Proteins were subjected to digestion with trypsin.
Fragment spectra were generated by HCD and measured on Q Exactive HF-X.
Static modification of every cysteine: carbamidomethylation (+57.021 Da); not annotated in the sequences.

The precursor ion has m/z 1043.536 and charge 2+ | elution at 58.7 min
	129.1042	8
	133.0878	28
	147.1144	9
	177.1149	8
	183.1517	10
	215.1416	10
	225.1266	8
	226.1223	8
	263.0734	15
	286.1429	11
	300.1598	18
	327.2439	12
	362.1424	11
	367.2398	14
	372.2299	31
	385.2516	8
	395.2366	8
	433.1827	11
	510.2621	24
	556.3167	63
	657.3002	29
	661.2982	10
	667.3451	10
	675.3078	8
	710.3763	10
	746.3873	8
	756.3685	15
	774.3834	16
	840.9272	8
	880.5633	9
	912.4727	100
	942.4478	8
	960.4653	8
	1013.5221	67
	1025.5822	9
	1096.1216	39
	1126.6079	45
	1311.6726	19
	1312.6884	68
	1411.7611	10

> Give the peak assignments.
912.4727 = y8, 1312.6884 = y11, 1013.5221 = y9, 556.3167 = y5, 1126.6079 = y10, 372.2299 = y3, 657.3002 = b6-H2O, 510.2621 = b5-H2O, 300.1598 = b3, 774.3834 = b7, 263.0734 = DM[Oxidation] internal, 756.3685 = b7-H2O, 286.1429 = GID internal, 433.1827 = GIDM[Oxidation] internal, 362.1424 = DM[Oxidation]V internal, 1411.7611 = y12, 215.1416 = a2, 667.3451 = y6-NH3, 147.1144 = y1, 675.3078 = b6, 960.4653 = b8, 225.1266 = b2-H2O, 395.2366 = b4-H2O, 129.1042 = y1-H2O, 226.1223 = QP internal, 746.3873 = a7, 942.4478 = b8-H2O

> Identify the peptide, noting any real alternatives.
ELGIDM[Oxidation]VWLTPMQPSPQK
Posterior probability: 0.99
Other possibilities: none